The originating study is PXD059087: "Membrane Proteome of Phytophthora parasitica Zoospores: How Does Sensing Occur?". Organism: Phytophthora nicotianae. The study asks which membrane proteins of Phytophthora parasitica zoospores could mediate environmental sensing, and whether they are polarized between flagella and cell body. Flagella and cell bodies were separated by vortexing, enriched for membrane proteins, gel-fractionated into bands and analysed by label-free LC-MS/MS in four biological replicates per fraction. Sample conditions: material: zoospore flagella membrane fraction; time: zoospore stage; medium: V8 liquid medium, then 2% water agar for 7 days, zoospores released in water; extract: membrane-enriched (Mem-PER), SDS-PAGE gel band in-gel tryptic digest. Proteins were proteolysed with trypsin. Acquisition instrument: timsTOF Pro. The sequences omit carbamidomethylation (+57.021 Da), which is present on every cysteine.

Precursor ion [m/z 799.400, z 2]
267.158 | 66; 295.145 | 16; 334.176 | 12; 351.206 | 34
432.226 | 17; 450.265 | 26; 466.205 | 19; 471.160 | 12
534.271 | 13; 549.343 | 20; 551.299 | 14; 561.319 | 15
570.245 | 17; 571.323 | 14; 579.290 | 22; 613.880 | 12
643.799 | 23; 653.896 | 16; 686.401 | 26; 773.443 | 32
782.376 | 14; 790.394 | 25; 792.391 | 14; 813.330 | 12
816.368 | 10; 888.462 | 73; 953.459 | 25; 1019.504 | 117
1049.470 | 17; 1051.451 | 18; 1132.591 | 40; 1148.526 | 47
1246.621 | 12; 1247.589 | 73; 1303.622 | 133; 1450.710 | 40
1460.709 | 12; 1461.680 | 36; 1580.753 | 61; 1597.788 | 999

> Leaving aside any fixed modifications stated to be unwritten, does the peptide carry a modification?
None to report.

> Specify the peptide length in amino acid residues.
Its length is 14 residues.

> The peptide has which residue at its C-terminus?
Lysine (K).

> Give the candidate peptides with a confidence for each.
FFGNLMDSHVVFGK
Certainty: secure, 99%

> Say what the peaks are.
{"351.206": "y3", "450.265": "y4", "549.343": "y5", "686.401": "y6", "773.443": "y7", "888.462": "y8", "1019.504": "y9", "1132.591": "y10", "1246.621": "y11", "1303.622": "y12", "1450.710": "y13", "295.145": "b2", "466.205": "b4", "579.290": "b5", "1049.470": "b9", "1148.526": "b10", "1247.589": "b11", "334.176": "y3-NH3", "551.299": "a5", "790.394": "prec-H2O 2+", "1597.788": "prec", "432.226": "int(FGNL)"}

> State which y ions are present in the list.
y3, y4, y5, y6, y7, y8, y9, y10, y11, y12 and y13.

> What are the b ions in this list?
b2, b4, b5, b9, b10 and b11.